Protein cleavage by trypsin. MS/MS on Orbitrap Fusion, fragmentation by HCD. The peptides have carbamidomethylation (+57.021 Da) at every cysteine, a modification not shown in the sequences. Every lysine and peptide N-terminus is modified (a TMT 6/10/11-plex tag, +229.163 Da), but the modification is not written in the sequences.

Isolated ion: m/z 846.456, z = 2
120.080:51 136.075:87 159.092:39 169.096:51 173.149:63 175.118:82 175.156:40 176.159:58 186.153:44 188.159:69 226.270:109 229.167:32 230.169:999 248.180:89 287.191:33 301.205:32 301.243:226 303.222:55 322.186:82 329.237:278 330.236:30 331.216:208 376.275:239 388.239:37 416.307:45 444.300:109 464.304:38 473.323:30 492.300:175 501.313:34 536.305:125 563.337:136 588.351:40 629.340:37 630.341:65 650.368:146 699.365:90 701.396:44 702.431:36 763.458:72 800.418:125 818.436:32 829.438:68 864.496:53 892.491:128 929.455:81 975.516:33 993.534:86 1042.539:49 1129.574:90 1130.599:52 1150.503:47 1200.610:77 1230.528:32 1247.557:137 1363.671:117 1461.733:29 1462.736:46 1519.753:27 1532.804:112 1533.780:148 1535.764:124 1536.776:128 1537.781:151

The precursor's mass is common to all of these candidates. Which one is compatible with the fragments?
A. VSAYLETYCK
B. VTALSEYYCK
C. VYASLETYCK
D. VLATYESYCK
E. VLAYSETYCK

Select C (VYASLETYCK). For the b and y ions, the match counts are 12 for A, 7 for B, 16 for C, 6 for D and 10 for E.

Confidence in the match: very high, 99%
Explained peaks:
m/z 136.08: Y immonium
m/z 230.17: whole tag
m/z 301.24: a1
m/z 329.24: b1
m/z 376.28: y1
m/z 464.30: a2
m/z 492.30: b2
m/z 536.31: y2
m/z 563.34: b3
m/z 650.37: b4
m/z 699.37: y3
m/z 763.46: b5
m/z 800.42: y4
m/z 864.50: a6
m/z 892.49: b6
m/z 929.46: y5
m/z 993.53: b7
m/z 1042.54: y6
m/z 1129.57: y7
m/z 1200.61: y8
m/z 1363.67: y9